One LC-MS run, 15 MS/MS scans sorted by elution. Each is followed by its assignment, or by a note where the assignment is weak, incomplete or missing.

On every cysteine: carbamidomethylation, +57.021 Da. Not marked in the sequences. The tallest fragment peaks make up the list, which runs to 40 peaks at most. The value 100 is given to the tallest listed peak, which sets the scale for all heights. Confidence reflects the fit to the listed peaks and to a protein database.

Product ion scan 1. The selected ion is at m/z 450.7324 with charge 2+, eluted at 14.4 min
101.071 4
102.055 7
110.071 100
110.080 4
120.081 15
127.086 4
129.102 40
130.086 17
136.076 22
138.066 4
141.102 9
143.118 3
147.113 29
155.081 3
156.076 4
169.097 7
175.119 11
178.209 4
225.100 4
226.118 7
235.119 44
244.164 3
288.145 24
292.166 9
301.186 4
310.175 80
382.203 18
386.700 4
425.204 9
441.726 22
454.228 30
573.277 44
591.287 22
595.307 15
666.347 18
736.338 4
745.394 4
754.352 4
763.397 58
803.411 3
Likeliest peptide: HPAGIDYK (confidence 99%)
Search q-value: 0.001; Residues whose order the peaks leave open: G4-I5
Peak identities:
110.07	imm. H
310.18	y2
763.40	y7
235.12	b2
573.28	b6-H2O
129.10	y1-H2O
454.23	int PAGID
147.11	y1
288.15	b3-H2O
591.29	b6
441.73	precursor-H2O 2+
136.08	imm. Y
382.20	y7 2+
666.35	y6
130.09	y1-NH3
595.31	y5
141.10	int PA-CO
292.17	y2-H2O
425.20	y3
169.10	int PA
226.12	int PAG
754.35	b7
736.34	b7-H2O
745.39	y7-H2O

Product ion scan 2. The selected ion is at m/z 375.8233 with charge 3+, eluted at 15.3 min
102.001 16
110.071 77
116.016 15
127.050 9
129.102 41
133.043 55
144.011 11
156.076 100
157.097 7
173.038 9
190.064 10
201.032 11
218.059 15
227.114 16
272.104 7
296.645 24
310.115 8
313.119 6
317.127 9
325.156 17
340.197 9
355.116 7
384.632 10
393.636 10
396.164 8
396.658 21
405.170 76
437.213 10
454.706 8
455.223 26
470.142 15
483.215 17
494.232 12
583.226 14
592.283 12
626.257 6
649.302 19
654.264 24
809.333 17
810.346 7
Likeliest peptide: CGVCGHDLAH (confidence 99%)
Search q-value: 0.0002; Residues whose order the peaks leave open: none
Peak identities:
156.08	y1
110.07	imm. H
405.17	y7 2+
133.04	a1
129.10	int GV-CO
455.22	y4
296.65	y5 2+
649.30	y6
325.16	y6 2+
809.33	y7
483.22	y9 2+
227.11	y2
218.06	b2
470.14	int CGHD
592.28	y5
393.64	b7 2+
190.06	a2
437.21	y4-H2O
384.63	b7-H2O 2+
317.13	b3
340.20	y3
396.16	y7-H2O 2+
454.71	y8 2+
310.12	int GHD
810.35	y7 isotope
157.10	int GV
355.12	int CGH

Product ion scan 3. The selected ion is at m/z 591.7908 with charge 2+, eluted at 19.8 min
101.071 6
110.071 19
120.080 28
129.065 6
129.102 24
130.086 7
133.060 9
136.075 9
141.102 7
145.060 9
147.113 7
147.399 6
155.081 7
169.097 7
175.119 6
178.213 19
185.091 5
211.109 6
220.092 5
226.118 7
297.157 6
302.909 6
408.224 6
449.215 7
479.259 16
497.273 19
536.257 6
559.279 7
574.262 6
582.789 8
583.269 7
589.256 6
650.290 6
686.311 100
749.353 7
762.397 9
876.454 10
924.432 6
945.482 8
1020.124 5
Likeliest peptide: LAGPASPPAGGSSGG (confidence 90%)
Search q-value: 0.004; Residues whose order the peaks leave open: L1-S6, P8-G11
Peak identities:
686.31	y9
497.27	b6
479.26	b6-H2O
876.45	b11
145.06	int GS
133.06	y2
945.48	b12-H2O
582.79	precursor-H2O 2+
155.08	int GP
169.10	int PA
226.12	int AGP
583.27	precursor-NH3 2+
141.10	int PA-CO
129.07	int AG
101.07	int AG-CO
589.26	y8
297.16	int AGPA
220.09	y3
185.09	int SP

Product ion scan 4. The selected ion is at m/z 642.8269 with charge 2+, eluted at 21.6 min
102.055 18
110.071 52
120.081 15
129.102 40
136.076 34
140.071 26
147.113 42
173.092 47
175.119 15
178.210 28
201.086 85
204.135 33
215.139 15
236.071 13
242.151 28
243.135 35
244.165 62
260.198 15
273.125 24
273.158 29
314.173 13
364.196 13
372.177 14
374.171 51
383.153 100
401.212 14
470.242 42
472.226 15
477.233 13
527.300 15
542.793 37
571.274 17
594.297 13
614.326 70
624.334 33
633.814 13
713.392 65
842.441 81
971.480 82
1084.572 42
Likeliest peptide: AELEEVSSHVGK (confidence 99%)
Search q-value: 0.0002; Residues whose order the peaks leave open: A1-E2, S8-V10
Peak identities:
201.09	b2
971.48	y9
842.44	y8
614.33	y6
713.39	y7
110.07	imm. H
173.09	a2
1084.57	y10
147.11	y1
129.10	y1-H2O
542.79	y10 2+
243.14	int EL
204.14	y2
102.06	imm. E
215.14	int EL-CO
527.30	y5
372.18	int ELE
314.17	b3
633.81	precursor-H2O 2+
477.23	y9-H2O 2+

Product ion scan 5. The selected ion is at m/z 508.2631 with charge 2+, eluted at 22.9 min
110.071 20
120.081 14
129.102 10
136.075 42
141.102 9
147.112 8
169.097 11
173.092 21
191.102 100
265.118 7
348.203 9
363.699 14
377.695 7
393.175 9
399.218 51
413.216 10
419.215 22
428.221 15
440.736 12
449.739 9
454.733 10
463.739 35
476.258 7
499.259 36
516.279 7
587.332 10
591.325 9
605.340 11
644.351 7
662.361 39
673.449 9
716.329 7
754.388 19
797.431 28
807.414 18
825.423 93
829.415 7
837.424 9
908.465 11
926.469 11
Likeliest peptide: APLHSVGYTA (confidence 99%)
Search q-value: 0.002; Residues whose order the peaks leave open: A1-P2, L3-V6
Peak identities:
191.10	y2
825.42	b8
136.08	imm. Y
662.36	b7
499.26	precursor-H2O 2+
463.74	b9 2+
797.43	a8
173.09	y2-H2O
110.07	imm. H
807.41	b8-H2O
926.47	b9
605.34	b6
169.10	b2
908.47	b9-H2O
587.33	b6-H2O
454.73	b9-H2O 2+
413.22	b8 2+
141.10	a2
393.18	y4-H2O
591.33	int PLHSVG
348.20	int PLH
265.12	int YT
716.33	y7-H2O
644.35	b7-H2O
829.42	y8-H2O

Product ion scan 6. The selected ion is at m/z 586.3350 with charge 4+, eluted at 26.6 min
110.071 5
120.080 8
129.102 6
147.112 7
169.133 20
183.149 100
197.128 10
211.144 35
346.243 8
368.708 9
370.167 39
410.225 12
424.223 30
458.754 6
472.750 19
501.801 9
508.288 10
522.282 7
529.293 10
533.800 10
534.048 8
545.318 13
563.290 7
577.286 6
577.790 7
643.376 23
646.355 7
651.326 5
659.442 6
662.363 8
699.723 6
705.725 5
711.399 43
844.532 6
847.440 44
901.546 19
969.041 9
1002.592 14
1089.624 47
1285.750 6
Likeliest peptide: PIPVASHAVGQPVSTGGQTLVAKK (confidence 90%)
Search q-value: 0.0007; Residues whose order the peaks leave open: P1-I2, P3-Q11, P12-V13, G17-Q18, T19-V21, A22-K23
Peak identities:
183.15	a2
1089.62	y11
711.40	y22 3+
211.14	b2
643.38	y13 2+
169.13	int PV-CO
901.55	y9
1002.59	y10
545.32	y11 2+
533.80	y22 4+
529.29	b11 2+
197.13	int PV
501.80	y10 2+
662.36	b14-NH3 2+
346.24	y3
534.05	y22 4+ isotope
563.29	int PVASHA
147.11	y1
659.44	y6
129.10	y1-H2O
844.53	y8
1285.75	y13
110.07	imm. H

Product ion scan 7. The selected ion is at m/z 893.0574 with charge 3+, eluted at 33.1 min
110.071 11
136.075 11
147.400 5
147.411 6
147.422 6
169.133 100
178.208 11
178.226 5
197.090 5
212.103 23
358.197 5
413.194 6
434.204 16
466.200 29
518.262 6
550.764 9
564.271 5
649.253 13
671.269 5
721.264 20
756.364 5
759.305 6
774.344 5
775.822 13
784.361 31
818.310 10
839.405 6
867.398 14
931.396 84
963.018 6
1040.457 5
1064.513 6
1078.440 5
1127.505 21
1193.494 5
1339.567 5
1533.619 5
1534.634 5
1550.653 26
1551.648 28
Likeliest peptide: LPHSEGYM[Oxidation]PVPNFNSVDQHENSY (confidence 90%)
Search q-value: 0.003; Residues whose order the peaks leave open: L1-E5, G6-Y7, P9-V10, P11-N12, F13-N14, S15-Q18, H19-Y23
Peak identities:
931.40	b8
784.36	b7
466.20	b8 2+
1551.65	y13 isotope
1550.65	y13
212.10	int PN
1127.51	b10
867.40	b8-CH4SO
775.82	y13 2+
649.25	y5
136.08	imm. Y
110.07	imm. H
759.31	y6-H2O
1534.63	y13-NH3 isotope
756.36	a7
1078.44	y9
1339.57	y11
1533.62	y13-NH3
564.27	b5
671.27	int PHSEGY

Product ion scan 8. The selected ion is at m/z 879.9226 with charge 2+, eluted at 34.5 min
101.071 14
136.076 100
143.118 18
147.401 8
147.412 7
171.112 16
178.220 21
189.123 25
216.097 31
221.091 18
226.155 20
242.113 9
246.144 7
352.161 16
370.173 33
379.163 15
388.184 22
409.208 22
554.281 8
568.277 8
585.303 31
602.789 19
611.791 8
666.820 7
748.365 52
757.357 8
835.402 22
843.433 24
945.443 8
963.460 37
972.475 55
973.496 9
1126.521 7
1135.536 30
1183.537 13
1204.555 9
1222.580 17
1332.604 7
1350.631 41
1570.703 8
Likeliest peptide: GTTGAPKMVEYSQYGLG (confidence 99%)
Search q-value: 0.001; Residues whose order the peaks leave open: G1-A5, P6-V9, L16-G17
Peak identities:
136.08	imm. Y
972.48	b10
748.37	b14-H2O 2+
1350.63	b13
370.17	b5-H2O
216.10	int SQ
585.30	int PKMVE
1135.54	b11
189.12	y2
843.43	b9
409.21	y4
388.18	b5
226.16	int PK
602.79	b12-H2O 2+
221.09	int YG
1222.58	b12
171.11	y2-H2O
379.16	int YSQ
101.07	imm. Q
242.11	b3-H2O
1204.56	b12-H2O
1570.70	b15
568.28	b11 2+
611.79	b12 2+
757.36	b14 2+
1332.60	b13-H2O
246.14	y3
666.82	b13-H2O 2+

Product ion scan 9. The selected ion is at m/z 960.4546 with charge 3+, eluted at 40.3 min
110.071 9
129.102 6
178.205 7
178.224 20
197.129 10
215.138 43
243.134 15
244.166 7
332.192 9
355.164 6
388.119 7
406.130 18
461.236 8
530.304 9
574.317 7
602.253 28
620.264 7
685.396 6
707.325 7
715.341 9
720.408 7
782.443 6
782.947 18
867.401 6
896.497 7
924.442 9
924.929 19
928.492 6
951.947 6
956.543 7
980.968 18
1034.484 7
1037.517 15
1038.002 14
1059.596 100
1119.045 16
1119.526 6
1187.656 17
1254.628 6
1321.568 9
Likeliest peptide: EIEN[Deamidated]GVYLINGQVKDEDCDLLEGQK (confidence 75%) / EIENGVYLIN[Deamidated]GQVKDEDCDLLEGQK (confidence 10%)
Positional isomers that this scan does not fully resolve.
Peak identities for the leading candidate:
215.14	a2
924.93	y16 2+ isotope
980.97	y17 2+
1119.05	y19 2+
243.13	b2
1037.52	y18 2+
1038.00	y18 2+ isotope
924.44	y16 2+
1321.57	y11
332.19	y3
461.24	y4
574.32	y5
1254.63	y22 2+
867.40	y15 2+
129.10	y1-H2O

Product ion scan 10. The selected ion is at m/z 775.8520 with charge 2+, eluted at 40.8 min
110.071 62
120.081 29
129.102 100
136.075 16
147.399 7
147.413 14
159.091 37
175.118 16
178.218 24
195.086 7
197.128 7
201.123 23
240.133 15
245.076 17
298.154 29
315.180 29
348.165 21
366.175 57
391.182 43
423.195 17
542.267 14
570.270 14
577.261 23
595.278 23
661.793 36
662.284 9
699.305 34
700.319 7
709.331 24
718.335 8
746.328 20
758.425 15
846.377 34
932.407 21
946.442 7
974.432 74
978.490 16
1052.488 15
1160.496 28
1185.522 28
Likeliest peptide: DIHGFEFQWKED (confidence 99%)
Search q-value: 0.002; Residues whose order the peaks leave open: K10-E11
Peak identities:
974.43	b8
110.07	imm. H
366.18	b3
391.18	y3
159.09	imm. W
661.79	y10 2+
699.31	b6
846.38	b7
315.18	int WK
120.08	imm. F
1160.50	b9
1185.52	y9
709.33	b11 2+
201.12	a2
577.26	y4
348.17	b3-H2O
423.20	b4
245.08	y2-H2O
570.27	b5
542.27	a5
662.28	y10 2+ isotope
718.34	y11 2+
700.32	b11-H2O 2+
946.44	a8
195.09	int HG

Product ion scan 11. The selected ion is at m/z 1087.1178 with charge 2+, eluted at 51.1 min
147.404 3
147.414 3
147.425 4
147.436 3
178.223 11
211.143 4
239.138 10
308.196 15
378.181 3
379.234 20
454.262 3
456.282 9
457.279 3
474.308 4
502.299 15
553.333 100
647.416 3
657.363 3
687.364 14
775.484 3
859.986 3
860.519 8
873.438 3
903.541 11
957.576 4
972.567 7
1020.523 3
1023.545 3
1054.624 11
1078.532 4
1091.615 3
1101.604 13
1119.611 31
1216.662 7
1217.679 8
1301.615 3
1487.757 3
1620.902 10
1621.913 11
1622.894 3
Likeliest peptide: ILIHGLQGASEPPPPLPPLAGV (confidence 90%)
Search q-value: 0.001; Residues whose order the peaks leave open: I1-L6, G8-A9, S10-E11, P14-L16, P18-V22
Peak identities:
553.33	y6
1119.61	b11
379.23	int PPLA
502.30	int PPPPL
308.20	int PPL
1101.60	b11-H2O
1054.62	y11
903.54	b9
1621.91	y17-H2O
1620.90	b16
456.28	y5
1217.68	b12 isotope
860.52	y9
972.57	b10-H2O
1216.66	b12
957.58	y10
211.14	int PL
1091.62	a11
775.48	b7
657.36	b13 2+
647.42	b6
457.28	y5 isotope
1622.89	y17-NH3

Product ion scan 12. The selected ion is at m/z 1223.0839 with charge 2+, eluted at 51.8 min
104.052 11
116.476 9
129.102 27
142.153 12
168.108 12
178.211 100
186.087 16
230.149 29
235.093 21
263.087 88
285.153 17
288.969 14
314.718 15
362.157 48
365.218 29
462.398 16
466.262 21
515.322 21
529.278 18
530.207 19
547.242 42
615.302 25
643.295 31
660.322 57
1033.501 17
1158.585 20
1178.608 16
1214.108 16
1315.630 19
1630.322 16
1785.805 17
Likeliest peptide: MMVANILNNEAFM[Oxidation]NQEITKAF (confidence 90%)
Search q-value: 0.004; Residues whose order the peaks leave open: A4-N5, L7-E10, A11-I17, K19-F21
Peak identities:
263.09	b2
660.32	b6
362.16	b3
547.24	b5
643.30	b6-NH3
230.15	int TK
365.22	y3
235.09	a2
466.26	y4
1315.63	y11
530.21	b5-NH3
1785.81	y15
1033.50	y18-H2O 2+
285.15	int VAN
186.09	int AN
104.05	imm. M

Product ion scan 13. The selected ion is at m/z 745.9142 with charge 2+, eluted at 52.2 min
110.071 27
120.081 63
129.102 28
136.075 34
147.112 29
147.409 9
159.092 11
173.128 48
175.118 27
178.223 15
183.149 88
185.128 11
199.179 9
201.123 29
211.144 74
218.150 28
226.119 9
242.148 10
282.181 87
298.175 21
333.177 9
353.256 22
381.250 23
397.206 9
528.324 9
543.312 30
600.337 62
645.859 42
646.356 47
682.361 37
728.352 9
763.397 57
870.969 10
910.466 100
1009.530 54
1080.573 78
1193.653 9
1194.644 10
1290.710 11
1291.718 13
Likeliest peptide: SLPLAVFYGPLDAK (confidence 99%)
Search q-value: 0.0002; Residues whose order the peaks leave open: S1-L2, P10-L11
Peak identities:
910.47	y8
183.15	int LP-CO
282.18	int PLA
1080.57	y10
211.14	int LP
120.08	imm. F
600.34	y6
763.40	y7
1009.53	y9
173.13	a2
646.36	y12 2+ isotope
645.86	y12 2+
136.08	imm. Y
543.31	y5
201.12	b2
147.11	y1
129.10	y1-H2O
218.15	y2
381.25	int PLAV
298.18	b3
1291.72	y12 isotope
1290.71	y12
185.13	int LA
1194.64	y11 isotope
1193.65	y11
397.21	int PLDA
528.32	int PLAVF
333.18	y3

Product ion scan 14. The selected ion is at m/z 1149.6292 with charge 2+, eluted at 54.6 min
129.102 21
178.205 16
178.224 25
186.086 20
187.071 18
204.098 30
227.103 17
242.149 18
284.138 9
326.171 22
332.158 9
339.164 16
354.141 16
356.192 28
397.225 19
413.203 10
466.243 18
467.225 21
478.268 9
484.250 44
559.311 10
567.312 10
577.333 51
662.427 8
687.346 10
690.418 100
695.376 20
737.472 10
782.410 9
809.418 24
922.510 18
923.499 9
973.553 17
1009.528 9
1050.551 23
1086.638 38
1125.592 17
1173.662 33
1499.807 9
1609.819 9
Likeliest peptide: YSVKVLPWLSPEVLQQNLQG (confidence 90%)
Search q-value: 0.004; Residues whose order the peaks leave open: Y1-K4, P7-W8, P11-L14, Q15-L18, Q19-G20
Peak identities:
690.42	b6
577.33	b5
484.25	int PWLS
1086.64	b9
1173.66	b10
204.10	y2
356.19	int QNL
326.17	int PEV
186.09	y2-H2O
695.38	int PEVLQQ
397.23	int LPW
187.07	y2-NH3
242.15	int LQ
973.55	b8
1125.59	y10
227.10	int PE
413.20	int SPEV
687.35	y6
567.31	int PEVLQ
478.27	b4
284.14	int PW
332.16	b3-H2O
662.43	a6

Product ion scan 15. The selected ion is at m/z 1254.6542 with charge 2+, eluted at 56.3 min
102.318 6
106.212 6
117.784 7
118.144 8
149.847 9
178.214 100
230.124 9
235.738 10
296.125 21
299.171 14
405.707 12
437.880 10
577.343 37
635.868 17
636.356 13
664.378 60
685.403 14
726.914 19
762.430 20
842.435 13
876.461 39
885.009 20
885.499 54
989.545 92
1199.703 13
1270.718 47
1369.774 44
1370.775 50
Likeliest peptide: VLNHLSPDLPLAVTANLIDSENY (confidence 90%)
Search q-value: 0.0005; Residues whose order the peaks leave open: V1-L5, P7-D8, P10-L11, T14-L17, I18-E21, N22-Y23
Peak identities:
989.55	b9
664.38	b6
1370.78	b13 isotope
1270.72	b12
1369.77	b13
876.46	b8
577.34	b5
296.13	y2
762.43	b15-H2O 2+
885.01	b17 2+
726.91	b14-H2O 2+
635.87	b12 2+
299.17	int ANL
685.40	b13 2+
1199.70	b11

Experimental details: Sample conditions: run type: standard; material: synthetic tryptic peptide pool. For these measurements the instrument was Orbitrap Fusion ETD and fragmentation was done by HCD. These are synthetic peptides, not a digest.